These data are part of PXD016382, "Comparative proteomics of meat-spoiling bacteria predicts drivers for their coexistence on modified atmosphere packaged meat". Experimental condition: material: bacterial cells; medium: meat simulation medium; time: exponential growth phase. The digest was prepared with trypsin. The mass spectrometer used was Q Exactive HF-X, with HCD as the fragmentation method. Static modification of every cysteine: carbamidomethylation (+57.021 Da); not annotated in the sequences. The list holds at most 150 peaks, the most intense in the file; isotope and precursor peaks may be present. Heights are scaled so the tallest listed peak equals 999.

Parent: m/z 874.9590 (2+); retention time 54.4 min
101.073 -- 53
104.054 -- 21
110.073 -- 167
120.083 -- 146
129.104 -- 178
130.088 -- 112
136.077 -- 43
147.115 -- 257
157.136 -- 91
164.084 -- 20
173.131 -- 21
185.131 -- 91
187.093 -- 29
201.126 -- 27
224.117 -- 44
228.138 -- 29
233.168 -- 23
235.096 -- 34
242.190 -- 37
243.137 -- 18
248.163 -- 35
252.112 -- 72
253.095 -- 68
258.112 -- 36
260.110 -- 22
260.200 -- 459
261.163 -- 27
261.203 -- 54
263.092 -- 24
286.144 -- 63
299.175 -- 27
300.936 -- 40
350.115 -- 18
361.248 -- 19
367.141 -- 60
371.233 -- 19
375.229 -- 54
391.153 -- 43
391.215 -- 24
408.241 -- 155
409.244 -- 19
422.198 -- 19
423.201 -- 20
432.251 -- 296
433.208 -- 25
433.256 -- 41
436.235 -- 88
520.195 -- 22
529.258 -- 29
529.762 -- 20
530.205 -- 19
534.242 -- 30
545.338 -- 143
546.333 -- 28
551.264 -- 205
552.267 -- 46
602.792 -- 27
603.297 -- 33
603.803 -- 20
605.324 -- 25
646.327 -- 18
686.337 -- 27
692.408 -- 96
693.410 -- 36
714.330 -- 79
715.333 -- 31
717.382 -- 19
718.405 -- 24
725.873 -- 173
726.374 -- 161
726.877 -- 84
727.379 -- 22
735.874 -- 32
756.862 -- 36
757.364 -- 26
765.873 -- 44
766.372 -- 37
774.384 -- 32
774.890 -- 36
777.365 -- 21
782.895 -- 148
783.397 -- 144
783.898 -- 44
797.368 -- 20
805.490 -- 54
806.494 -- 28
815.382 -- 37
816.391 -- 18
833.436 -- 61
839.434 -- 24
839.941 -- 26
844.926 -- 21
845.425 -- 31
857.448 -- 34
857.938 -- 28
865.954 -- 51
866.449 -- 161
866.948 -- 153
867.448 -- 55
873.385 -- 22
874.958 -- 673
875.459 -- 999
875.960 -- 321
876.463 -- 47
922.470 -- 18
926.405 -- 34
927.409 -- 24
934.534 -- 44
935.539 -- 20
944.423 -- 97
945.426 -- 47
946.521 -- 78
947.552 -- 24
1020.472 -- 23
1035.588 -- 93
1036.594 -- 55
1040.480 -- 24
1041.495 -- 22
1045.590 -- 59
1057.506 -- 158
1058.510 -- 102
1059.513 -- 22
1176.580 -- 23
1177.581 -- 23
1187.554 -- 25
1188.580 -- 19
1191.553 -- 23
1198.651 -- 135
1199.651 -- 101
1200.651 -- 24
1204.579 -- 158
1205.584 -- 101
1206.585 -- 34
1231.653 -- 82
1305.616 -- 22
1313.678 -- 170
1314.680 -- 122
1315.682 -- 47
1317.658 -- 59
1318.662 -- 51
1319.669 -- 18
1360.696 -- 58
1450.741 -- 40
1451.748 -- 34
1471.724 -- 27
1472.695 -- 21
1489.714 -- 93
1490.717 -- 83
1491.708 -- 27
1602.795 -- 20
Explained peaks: 147.115 y1 +K | 260.200 y2 +I | 375.229 y3 +D | 432.251 y4 +G | 545.338 y5 +I | 692.408 y6 +F | 805.490 y7 +L | 934.534 y8 +E | 1035.588 y9 +T | 1198.651 y10 +Y | 1313.678 y11 +D | 1450.741 y12 +H | 725.873 y12(2+) | 782.895 y13(2+) +N | 839.434 y14(2+) +L | 185.131 b2 +AL | 299.175 b3 +N | 436.235 b4 +H | 551.264 b5 +D | 714.330 b6 +Y | 815.382 b7 +T | 944.423 b8 +E | 1057.506 b9 +L | 529.258 b9(2+) | 1204.579 b10 +F | 602.792 b10(2+) | 1317.658 b11 +I | 1489.714 b13 +GD | 1602.795 b14 +I | 129.104 y1-H2O | 130.088 y1-NH3 | 242.190 y2-H2O | 774.384 y13-NH3(2+) | 534.242 b5-NH3 | 797.368 b7-H2O | 926.405 b8-H2O | 1040.480 b9-NH3 | 1187.554 b10-NH3 | 1472.695 b13-NH3 | 157.136 a2 | 408.241 a4 | 686.337 a6 | 1176.580 a10 | 865.954 prec-H2O(2+) | 866.449 prec-NH3(2+) | 874.958 prec(2+) | 224.117 internal-NH-CO | 228.138 internal-LN | 233.168 internal-LF-CO | 243.137 internal-EL | 252.112 internal-NH | 253.095 internal-HD | 261.163 internal-LF | 286.144 internal-IGD | 367.141 internal-NHD | 530.205 internal-NHDY | 110.073 imm. H | 120.083 imm. F | 136.077 imm. Y | 261.203 y2 M+1 | 409.244 a4 M+1 | 433.256 y4 M+1 | 529.762 b9(2+) M+1 | 552.267 b5 M+1 | 603.297 b10(2+) M+1 | 603.803 b10(2+) M+2 | 693.410 y6 M+1 | 715.333 b6 M+1 | 726.374 y12(2+) M+1 | 726.877 y12(2+) M+2 | 727.379 y12(2+) M+3 | 774.890 y13-NH3(2+) M+1 | 783.397 y13(2+) M+1 | 783.898 y13(2+) M+2 | 806.494 y7 M+1 | 816.391 b7 M+1 | 839.941 y14(2+) M+1 | 866.948 prec-NH3(2+) M+1 | 867.448 prec-NH3(2+) M+2 | 875.459 prec(2+) M+1 | 875.960 prec(2+) M+2 | 876.463 prec(2+) M+3 | 927.409 b8-H2O M+1 | 935.539 y8 M+1 | 945.426 b8 M+1 | 1036.594 y9 M+1 | 1058.510 b9 M+1 | 1059.513 b9 M+2 | 1177.581 a10 M+1 | 1199.651 y10 M+1 | 1200.651 y10 M+2 | 1205.584 b10 M+1 | 1206.585 b10 M+2 | 1314.680 y11 M+1 | 1315.682 y11 M+2 | 1318.662 b11 M+1 | 1319.669 b11 M+2 | 1451.748 y12 M+1 | 1490.717 b13 M+1 | 1491.708 b13 M+2
Top hit: ALNHDYTELFIGDIK
Confidence: 99%
Alternatives: n/a
Formula: C80H121N19O25
Theoretical neutral mass: 1747.8781 Da
Precursor mass error: +14.5 ppm
Bonds covered: 14 of 14
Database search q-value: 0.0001
Observed mass: 1747.903 Da
Residues whose order the peaks leave open: none
Likely also present: MMQEGEVLDIDEITK/2 at m/z 875.93, with 248.163 y2 | 263.092 b2 | 361.248 y3 | 391.153 b3 | 520.195 b4 | 605.324 y5 | 718.405 y6 | 833.436 y7 | 946.521 y8 | 1045.590 y9 | 1231.653 y11 | 1360.696 y12